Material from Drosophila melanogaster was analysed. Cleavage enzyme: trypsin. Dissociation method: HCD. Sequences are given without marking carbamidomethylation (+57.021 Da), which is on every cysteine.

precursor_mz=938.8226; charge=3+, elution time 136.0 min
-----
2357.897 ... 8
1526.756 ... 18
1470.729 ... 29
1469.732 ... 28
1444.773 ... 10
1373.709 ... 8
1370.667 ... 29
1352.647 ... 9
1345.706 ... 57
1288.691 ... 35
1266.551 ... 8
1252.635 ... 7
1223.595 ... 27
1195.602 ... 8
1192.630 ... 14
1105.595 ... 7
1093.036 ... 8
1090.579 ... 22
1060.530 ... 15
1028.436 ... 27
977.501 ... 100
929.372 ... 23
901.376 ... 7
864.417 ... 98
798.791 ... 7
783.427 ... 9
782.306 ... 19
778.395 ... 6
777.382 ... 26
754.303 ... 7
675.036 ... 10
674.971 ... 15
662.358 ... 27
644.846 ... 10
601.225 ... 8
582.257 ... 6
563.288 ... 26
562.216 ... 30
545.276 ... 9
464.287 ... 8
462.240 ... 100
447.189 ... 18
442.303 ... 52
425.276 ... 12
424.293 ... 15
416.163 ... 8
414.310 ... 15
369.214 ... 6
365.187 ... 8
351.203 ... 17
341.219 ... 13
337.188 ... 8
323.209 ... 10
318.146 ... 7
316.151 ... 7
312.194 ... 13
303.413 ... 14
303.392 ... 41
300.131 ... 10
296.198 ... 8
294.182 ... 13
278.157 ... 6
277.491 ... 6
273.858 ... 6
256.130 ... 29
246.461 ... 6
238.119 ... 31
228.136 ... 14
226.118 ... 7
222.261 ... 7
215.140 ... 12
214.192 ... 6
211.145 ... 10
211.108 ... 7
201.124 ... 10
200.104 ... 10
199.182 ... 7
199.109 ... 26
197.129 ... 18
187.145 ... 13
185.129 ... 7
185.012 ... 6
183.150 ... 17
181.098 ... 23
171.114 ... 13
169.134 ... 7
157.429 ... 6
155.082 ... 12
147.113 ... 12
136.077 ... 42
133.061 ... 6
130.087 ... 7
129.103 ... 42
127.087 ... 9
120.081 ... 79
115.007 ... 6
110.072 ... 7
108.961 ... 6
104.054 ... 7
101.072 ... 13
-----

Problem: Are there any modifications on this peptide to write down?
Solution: The answer is no.

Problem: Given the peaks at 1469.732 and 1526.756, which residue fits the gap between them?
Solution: The peaks are 57.024 apart, matching glycine (G) with residue mass 57.021.

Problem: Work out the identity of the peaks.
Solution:
y9+: 977.501
y4+: 462.240
y8+: 864.417
immonium F: 120.081
y13+: 1345.706
b4+: 442.303
y1-H2O+: 129.103
immonium Y: 136.077
y12+: 1288.691
internal-GPT-H2O: 238.119
internal-PGYED: 562.216
internal-GPT: 256.130
b13+ isotope: 1470.729
b12+: 1370.667
b13+: 1469.732
y6+: 662.358
b11+: 1223.595
internal-PT: 199.109
y7+: 777.382
y5+: 563.288
internal-PT-H2O: 181.098
y10+: 1090.579
internal-PGYE: 447.189
internal-VP: 197.129
b14+: 1526.756
a4+: 414.310
b4-H2O+: 424.293
b10+: 1060.530
internal-IT-CO: 187.145
internal-PT-CO: 171.114
internal-PTI: 312.194
internal-PTI-H2O: 294.182
internal-IT: 215.140
internal-PG: 155.082
y1+: 147.113
b4-NH3+: 425.276
internal-TV: 201.124
y14+: 1444.773
y12++: 644.846
y5-H2O+: 545.276
internal-PG-CO: 127.087
b12-H2O+: 1352.647
a11+: 1195.602
y3+: 365.187
internal-LSD: 316.151
internal-VP-CO: 169.134
y1-NH3+: 130.087
internal-PGY: 318.146
immonium M: 104.054
y2+: 278.157
a2+: 214.192
internal-GPTI: 369.214

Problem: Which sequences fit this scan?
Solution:
1. KITVPGYEDGYFVGPTILSDVTPSMK: 99%

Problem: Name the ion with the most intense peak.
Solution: For m/z 977.501, the assignment is y9+: the last 9 residues (LSDVTPSMK), charge 1+.

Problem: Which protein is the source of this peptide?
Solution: Probable methylmalonate-semialdehyde/malonate-semialdehyde dehydrogenase [acylating], mitochondrial (CG17896, Q7KW39), residues 373 to 398; the same sequence is also encoded elsewhere (other genes: 2).